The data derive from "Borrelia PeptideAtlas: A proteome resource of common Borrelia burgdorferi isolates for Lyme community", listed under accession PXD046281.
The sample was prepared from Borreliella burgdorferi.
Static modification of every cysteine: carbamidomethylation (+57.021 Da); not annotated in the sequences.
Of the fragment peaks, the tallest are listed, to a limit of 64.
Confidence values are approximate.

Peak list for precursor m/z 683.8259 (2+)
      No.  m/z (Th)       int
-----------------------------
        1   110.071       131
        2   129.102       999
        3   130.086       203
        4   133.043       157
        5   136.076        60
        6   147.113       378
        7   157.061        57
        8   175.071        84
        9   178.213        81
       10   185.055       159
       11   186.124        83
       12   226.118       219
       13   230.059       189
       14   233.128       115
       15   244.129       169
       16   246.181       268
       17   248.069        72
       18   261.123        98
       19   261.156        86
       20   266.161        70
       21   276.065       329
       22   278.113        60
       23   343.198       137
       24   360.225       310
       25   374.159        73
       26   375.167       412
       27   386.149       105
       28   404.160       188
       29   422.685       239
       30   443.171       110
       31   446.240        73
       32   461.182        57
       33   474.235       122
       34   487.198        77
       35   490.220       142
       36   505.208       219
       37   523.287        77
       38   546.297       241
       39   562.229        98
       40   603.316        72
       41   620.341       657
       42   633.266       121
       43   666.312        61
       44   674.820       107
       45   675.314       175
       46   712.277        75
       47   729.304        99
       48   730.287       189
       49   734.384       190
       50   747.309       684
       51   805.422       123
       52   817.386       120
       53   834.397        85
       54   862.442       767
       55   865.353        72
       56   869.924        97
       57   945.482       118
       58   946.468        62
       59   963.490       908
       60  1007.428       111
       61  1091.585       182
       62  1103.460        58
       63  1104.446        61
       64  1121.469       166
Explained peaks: y1+ +K at 147.113 | y2+ +V at 246.181 | y3+ +N at 360.225 | y4+ +Y at 523.287 | y5+ +P at 620.341 | y6+ +N at 734.384 | y7+ +A at 805.422 | y8+ +G at 862.442 | y9+ +T at 963.490 | y10+ +K at 1091.585 | y10++ at 546.297 | b2+ +CD at 276.065 | b3+ +K at 404.160 | b4+ +T at 505.208 | b5+ +G at 562.229 | b6+ +A at 633.266 | b7+ +N at 747.309 | b7++ at 374.159 | b8++ +P at 422.685 | b9+ +Y at 1007.428 | b10+ +N at 1121.469 | y1-H2O+ at 129.102 | y1-NH3+ at 130.086 | y3-NH3+ at 343.198 | y5-NH3+ at 603.316 | y9-H2O+ at 945.482 | y9-NH3+ at 946.468 | b3-H2O+ at 386.149 | b4-H2O+ at 487.198 | b7-H2O+ at 729.304 | b7-NH3+ at 730.287 | b10-H2O+ at 1103.460 | b10-NH3+ at 1104.446 | a1+ at 133.043 | a2+ at 248.069 | parent-H2O++ at 674.820 | parent-NH3++ at 675.314 | PY-CO internal at 233.128 | DK internal at 244.129 | PY internal at 261.123 | YN internal at 278.113 | NPY internal at 375.167 | PYNV internal at 474.235 | Imm-Y at 136.076
First choice: CDKTGANPYNVK (99%)
Chemical formula: C57H91N17O20S | Explained intensity: 83% | Bonds covered: 10 of 11 | Measured neutral mass: 1365.637 Da | Residues the ladder does not order: C1-D2